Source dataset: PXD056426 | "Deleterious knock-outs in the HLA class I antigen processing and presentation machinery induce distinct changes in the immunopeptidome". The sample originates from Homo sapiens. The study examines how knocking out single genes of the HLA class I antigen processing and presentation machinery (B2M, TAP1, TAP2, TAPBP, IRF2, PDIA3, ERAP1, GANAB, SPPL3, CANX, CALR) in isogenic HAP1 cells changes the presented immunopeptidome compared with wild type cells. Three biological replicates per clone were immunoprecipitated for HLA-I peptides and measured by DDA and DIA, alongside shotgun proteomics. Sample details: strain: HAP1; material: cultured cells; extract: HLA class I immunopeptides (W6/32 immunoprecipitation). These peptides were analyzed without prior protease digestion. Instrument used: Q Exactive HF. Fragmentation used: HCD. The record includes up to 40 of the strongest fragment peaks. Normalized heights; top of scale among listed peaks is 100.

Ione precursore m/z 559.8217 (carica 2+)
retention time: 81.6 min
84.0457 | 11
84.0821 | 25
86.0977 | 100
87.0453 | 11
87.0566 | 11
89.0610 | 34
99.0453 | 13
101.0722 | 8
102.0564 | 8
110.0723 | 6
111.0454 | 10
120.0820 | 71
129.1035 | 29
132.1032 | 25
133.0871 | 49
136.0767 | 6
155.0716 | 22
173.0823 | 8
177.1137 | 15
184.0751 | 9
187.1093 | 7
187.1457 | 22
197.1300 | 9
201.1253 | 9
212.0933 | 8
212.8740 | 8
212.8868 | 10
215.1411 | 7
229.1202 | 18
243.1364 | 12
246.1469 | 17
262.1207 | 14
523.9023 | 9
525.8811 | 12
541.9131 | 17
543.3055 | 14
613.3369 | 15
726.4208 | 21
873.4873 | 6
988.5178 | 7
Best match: KLQDQIFNL (0.55); else KVQEQIFNL (0.35)
Observed mass: 1117.629 Da
Matched peaks (first sequence):
m/z 84.0457: immonium Q-NH3
m/z 84.0821: immonium K-NH3
m/z 86.0977: immonium L/I
m/z 87.0566: immonium N
m/z 101.0722: immonium Q
m/z 120.0820: immonium F
m/z 132.1032: y1
m/z 229.1202: y2-NH3
m/z 246.1469: y2
m/z 262.1207: internal FN
m/z 613.3369: b5
m/z 726.4208: b6
m/z 873.4873: b7